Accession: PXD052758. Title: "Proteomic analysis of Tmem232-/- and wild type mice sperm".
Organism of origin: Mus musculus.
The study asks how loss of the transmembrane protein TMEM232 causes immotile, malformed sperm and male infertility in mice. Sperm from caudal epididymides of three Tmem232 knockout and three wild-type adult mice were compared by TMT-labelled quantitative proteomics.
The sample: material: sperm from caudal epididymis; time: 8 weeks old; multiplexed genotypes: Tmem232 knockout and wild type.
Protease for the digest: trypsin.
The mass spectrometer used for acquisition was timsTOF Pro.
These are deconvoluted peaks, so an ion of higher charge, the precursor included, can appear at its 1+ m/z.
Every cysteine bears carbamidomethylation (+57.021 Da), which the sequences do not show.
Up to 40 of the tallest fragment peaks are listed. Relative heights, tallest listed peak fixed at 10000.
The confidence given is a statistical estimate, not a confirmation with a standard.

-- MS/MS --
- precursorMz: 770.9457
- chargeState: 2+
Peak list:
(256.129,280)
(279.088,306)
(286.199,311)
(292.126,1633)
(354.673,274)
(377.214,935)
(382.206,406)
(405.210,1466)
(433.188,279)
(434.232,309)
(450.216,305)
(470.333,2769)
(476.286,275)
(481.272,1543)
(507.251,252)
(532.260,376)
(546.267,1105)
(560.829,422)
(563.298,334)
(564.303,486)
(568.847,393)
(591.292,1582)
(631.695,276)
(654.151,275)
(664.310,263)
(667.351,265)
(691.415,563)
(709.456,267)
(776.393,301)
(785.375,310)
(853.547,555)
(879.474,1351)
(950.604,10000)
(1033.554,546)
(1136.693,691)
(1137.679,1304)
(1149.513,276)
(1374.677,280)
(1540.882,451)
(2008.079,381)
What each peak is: 470.333 y4 | 853.547 y8 | 950.604 y9 | 1136.693 y10 | 568.847 y10^2+ | 292.126 b3 | 405.210 b4 | 591.292 b5 | 563.298 a5 | 1540.882 precursor | 382.206 int. PGLN
Putative IDs:
  SGFLWPGLNVPLIK [fairly high]
Formula: C76H117N17O17
Calculated monoisotopic mass: 1539.8813 Da
Backbone bonds with an ion: 5 of 13
Source protein: Small ribosomal subunit protein uS5m (Mrps5, Q99N87)
Location: 139-152
Precursor neutral mass: 1539.877 Da
Order taken from the database: S1-F3, G7-V10, P11-K14